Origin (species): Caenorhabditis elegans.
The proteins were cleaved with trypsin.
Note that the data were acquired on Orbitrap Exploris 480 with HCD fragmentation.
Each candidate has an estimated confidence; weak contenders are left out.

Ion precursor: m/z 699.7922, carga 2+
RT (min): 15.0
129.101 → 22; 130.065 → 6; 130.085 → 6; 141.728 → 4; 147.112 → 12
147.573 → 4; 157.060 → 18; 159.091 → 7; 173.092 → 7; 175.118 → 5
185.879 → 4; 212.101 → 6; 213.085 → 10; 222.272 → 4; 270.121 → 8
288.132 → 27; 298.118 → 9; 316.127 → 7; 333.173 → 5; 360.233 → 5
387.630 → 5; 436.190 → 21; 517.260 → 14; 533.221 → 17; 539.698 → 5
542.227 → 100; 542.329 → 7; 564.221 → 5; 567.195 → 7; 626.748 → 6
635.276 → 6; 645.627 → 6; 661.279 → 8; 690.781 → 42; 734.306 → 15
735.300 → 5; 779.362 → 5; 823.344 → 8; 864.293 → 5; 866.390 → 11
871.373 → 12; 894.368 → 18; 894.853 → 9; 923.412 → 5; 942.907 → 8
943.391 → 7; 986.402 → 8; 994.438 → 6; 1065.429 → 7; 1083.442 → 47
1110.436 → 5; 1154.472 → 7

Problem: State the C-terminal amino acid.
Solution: That is lysine (K).

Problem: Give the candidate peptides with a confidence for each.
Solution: EWPDHGC(cam)PSGEK
P(correct): 0.99

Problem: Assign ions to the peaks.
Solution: 147.112 y1, 333.173 y3, 517.260 y5, 734.306 y7, 871.373 y8, 436.190 y8 2+, 986.402 y9, 1083.442 y10, 542.227 y10 2+, 635.276 y11 2+, 316.127 b2, 626.748 b11 2+, 129.101 y1-H2O, 130.085 y1-NH3, 1065.429 y10-H2O, 533.221 y10-H2O 2+, 298.118 b2-H2O, 864.293 b7-H2O, 288.132 a2, 690.781 precursor-H2O 2+, 213.085 internal-PD, 567.195 internal-PDHGC(cam), 159.091 immonium W